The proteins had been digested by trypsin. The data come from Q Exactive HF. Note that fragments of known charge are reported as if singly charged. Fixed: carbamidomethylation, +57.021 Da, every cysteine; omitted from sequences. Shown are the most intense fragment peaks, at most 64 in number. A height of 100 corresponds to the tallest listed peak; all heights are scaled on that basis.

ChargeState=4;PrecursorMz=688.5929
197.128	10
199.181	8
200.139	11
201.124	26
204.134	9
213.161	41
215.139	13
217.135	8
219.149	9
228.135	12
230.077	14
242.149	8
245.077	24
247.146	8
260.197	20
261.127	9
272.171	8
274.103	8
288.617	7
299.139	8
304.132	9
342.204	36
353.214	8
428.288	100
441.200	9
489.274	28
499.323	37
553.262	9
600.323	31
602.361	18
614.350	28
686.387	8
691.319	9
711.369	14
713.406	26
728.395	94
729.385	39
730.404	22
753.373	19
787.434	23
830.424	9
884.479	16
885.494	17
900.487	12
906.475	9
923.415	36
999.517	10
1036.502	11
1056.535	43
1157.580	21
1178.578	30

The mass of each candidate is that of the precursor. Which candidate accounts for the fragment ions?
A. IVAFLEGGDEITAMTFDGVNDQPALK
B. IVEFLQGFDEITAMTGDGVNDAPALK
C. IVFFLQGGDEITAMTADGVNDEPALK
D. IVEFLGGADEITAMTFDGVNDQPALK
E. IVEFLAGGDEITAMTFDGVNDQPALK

B
b and y ions matched in the spectrum: 7 for A, 16 for B, 3 for C, 9 for D and 10 for E.

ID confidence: secure, 99%
Assigned peaks: 428.288 is y4, 728.395 is y7, 1056.535 is y11, 213.161 is b2, 499.323 is y5, 342.204 is b3, 1178.578 is b10, 489.274 is b4, 614.350 is y6, 245.077 is internal-DE, 787.434 is b7, 730.404 is b6, 1157.580 is y12, 260.197 is y2, 602.361 is b5, 884.479 is y9, 230.077 is internal-ND, 711.369 is y7-NH3, 215.139 is internal-IT, 197.128 is internal-IT-H2O, 999.517 is y10, 304.132 is internal-TAM, 274.103 is internal-TGD, 242.149 is internal-LQ